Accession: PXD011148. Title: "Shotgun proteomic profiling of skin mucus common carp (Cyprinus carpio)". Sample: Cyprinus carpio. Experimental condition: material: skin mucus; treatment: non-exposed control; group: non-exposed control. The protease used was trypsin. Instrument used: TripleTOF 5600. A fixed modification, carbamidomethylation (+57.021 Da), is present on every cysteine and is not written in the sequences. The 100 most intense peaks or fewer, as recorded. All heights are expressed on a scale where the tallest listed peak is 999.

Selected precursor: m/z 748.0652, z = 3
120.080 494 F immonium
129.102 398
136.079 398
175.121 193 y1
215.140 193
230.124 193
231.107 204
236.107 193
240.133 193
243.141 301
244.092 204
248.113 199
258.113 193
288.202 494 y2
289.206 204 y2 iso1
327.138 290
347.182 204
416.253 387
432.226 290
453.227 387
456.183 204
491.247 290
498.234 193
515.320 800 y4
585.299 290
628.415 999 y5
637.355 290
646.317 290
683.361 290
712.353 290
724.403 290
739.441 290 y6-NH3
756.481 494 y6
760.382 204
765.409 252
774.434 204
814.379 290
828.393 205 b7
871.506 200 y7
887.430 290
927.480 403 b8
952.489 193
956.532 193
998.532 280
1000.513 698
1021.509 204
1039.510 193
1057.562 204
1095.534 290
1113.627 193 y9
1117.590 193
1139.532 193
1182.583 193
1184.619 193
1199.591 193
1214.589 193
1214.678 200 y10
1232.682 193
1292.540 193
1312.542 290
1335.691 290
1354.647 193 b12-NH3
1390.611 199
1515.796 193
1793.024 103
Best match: LSSFQHQVTTLEDQIVQLR (0.99)
PTMs: none
Elemental formula: C98H160N28O32
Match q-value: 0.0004
Species: Cyprinus carpio
Order not shown by the fragments: L1-Q7, L11-E12, V16-Q17